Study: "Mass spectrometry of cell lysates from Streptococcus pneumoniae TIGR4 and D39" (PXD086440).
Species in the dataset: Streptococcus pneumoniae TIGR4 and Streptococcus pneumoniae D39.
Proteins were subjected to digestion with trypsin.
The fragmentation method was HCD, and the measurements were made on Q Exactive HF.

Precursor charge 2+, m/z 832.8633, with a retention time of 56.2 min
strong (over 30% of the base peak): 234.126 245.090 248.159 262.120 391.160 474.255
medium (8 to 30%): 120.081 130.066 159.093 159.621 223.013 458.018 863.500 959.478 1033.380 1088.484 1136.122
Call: NFEWENENGAPETK
Assignment confidence: 90%
Could also be: -
Mods: none | Intensity explained: 73% | Cleavages seen: 5 of 13 | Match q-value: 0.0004 | Protein match: Uncharacterized protein (SPD_1389, A0A0H2ZLK3) | Position in protein: 19-32 | Taxon: Streptococcus pneumoniae | Observed mass: 1663.712 Da
Peak assignments: 248.159 -> y2, 474.255 -> y4, 1088.484 -> y10, 262.120 -> b2, 391.160 -> b3, 245.090 -> b2-NH3, 234.126 -> a2, 120.081 -> Imm-F, 159.093 -> Imm-W